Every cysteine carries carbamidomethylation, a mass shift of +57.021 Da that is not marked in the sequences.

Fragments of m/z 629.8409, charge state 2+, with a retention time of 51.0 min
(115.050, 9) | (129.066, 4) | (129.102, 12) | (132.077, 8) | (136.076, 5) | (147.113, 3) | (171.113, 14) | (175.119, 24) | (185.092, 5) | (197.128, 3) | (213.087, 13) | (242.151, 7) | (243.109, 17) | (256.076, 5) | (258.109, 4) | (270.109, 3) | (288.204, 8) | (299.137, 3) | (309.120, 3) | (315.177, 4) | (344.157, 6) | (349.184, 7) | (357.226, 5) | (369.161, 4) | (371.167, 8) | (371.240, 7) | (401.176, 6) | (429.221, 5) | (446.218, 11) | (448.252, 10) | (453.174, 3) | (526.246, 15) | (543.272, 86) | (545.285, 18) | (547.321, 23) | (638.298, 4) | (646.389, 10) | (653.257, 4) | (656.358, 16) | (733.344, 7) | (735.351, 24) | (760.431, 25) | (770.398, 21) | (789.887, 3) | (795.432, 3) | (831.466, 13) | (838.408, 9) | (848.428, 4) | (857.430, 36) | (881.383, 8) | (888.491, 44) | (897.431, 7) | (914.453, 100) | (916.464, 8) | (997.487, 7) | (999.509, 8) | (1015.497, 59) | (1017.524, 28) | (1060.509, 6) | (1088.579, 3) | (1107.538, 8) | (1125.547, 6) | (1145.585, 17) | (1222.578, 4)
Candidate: LGAEGANVVVSSR
Probability: 99%
Molecular formula: C52H91N17O19
Bond coverage: 11 of 12
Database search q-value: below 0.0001
From protein: Dehydrogenase/reductase SDR family member 4 (g.16369, A0A1B6F9X4)
Residues: 65-77
Precursor neutral mass: 1257.667 Da
Stretches of unproven order: none
Assigned peaks: b2 at 171.113 | y1 at 175.119 | b3 at 242.151 | internal-GAN at 243.109 | internal-GAE at 258.109 | y3 at 349.184 | y4 at 448.252 | y5 at 547.321 | y6 at 646.389 | y7 at 760.431 | y8 at 831.466 | y9 at 888.491 | y10 at 1017.524 | y11 at 1088.579 | y12 at 1145.585

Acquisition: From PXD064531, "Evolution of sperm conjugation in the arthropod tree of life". The sample: organism: Cuerna striata; material: spermatostyles (pooled from several males); extract: SDS-PAGE gel slice, in-gel tryptic digest; fraction: gel slice 3. The proteins had been digested by trypsin. The data come from Orbitrap Fusion Lumos.